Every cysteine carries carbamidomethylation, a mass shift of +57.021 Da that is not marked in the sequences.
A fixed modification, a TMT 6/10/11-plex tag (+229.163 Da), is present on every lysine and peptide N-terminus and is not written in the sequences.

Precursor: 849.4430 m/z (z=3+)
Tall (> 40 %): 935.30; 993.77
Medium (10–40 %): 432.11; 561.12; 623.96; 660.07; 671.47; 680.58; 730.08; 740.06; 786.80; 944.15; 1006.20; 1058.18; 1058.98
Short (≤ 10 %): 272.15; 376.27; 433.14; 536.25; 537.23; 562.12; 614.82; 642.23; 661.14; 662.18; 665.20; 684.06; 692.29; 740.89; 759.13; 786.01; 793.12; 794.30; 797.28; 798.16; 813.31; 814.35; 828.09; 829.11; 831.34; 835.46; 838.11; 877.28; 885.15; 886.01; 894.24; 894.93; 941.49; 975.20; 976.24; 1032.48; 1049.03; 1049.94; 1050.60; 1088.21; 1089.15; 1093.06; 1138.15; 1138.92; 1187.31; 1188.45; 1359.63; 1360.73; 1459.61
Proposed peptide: NPEQVSFNTIVIESVVECPR
Estimated probability: 0.90
Alternative assignments: none close
Modifications: only the fixed ones
Molecular formula: C108[13C]4H181N28[15N]O36S
Calculated monoisotopic mass: 2545.3049 Da
Explained intensity: 68%
Fragment annotation: 935.30 -> b15-H2O²⁺; 993.77 -> b16²⁺; 730.08 -> b11²⁺; 432.11 -> y3; 660.07 -> y5; 1058.18 -> b17²⁺; 671.47 -> b10-H2O²⁺; 561.12 -> y4; 786.80 -> b12²⁺; 623.96 -> b9²⁺; 680.58 -> b10²⁺; 944.15 -> b15²⁺; 433.14 -> y3 isotope; 661.14 -> y5 isotope; 797.28 -> b5; 759.13 -> y6; 562.12 -> y4 isotope; 1359.63 -> b10; 1049.03 -> b17-H2O²⁺; 975.20 -> y8; 1360.73 -> b10 isotope; 798.16 -> b5 isotope; 1138.15 -> b18²⁺; 692.29 -> y12-H2O²⁺; 976.24 -> y8 isotope

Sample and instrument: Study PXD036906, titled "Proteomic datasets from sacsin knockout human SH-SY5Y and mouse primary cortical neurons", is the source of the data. Source organism: Mus musculus. Enzymatic digestion was performed using trypsin. The experiment used CID for fragmentation. The fragment scans are low resolution (about ±0.5 m/z).